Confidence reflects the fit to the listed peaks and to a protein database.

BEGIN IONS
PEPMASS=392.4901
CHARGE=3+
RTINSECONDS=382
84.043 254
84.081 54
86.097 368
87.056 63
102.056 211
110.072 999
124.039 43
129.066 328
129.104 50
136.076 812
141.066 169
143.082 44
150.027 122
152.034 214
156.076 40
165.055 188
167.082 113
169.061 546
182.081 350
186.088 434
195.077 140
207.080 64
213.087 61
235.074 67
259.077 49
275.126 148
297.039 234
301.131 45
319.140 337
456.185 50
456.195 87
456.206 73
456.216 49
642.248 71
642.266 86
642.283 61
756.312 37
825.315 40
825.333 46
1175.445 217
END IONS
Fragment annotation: 182.081 y1+, 319.140 y2+, 456.195 y3+, 642.266 y5+, 756.312 y6+, 186.088 b2+, 301.131 y2-H2O+, 825.333 y7-H2O+, 169.061 b2-NH3+, 207.080 internal-M[+15.9949]S-CO, 235.074 internal-M[+15.9949]S, 275.126 internal-HH, 84.043 imm(E-H2O), 87.056 imm(N), 102.056 imm(E), 110.072 imm(H), 136.076 imm(Y)
Rank 1: GQM[+15.9949]SNGEHHY (confidence 0.99)
Modifications: oxidation on M3
Calculated monoisotopic mass: 1174.4462 Da
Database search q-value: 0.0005
Taxon: Homo sapiens
Precursor neutral mass: 1174.448 Da

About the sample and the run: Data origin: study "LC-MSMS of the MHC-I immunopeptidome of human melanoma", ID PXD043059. The specimen is from Homo sapiens. Sample conditions: extract: MHC class I immunoprecipitated peptides. Undigested sample; no protease applied. The measurements were made on orbitrap.